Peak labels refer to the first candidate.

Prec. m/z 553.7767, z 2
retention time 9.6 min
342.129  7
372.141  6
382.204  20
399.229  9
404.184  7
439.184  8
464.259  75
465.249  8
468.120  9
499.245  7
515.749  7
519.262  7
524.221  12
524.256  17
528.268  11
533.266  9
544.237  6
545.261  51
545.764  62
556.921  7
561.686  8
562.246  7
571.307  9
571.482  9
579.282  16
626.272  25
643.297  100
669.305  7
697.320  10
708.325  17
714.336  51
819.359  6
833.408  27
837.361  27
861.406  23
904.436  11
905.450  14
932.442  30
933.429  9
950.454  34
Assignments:
ion	m/z
y4	464.259
y5	579.282
y6	708.325
y7	837.361
y8	950.454
b3	399.229
b4	528.268
b5	643.297
b6	714.336
b7	861.406
b8	932.442
y7-H2O	819.359
y8-NH3	933.429
b3-NH3	382.204
b5-NH3	626.272
b6-NH3	697.320
a7	833.408
parent-NH3 2+	545.261
parent-NH3 2+ iso1	545.764
Peptide call: RLEEDAFAR 99%
Mods: none; Calculated monoisotopic mass: 1105.5516 Da; Precursor mass error: -11.5 ppm; Explained intensity: 77%; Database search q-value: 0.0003; Measured neutral mass: 1105.539 Da; Residues whose order the peaks leave open: none

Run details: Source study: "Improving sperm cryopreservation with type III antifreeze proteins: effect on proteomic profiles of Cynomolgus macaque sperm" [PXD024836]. Recorded for this sample: organism: Macaca fascicularis; material: sperm. Enzyme used for proteolysis: trypsin. Instrument for these spectra: timsTOF Pro.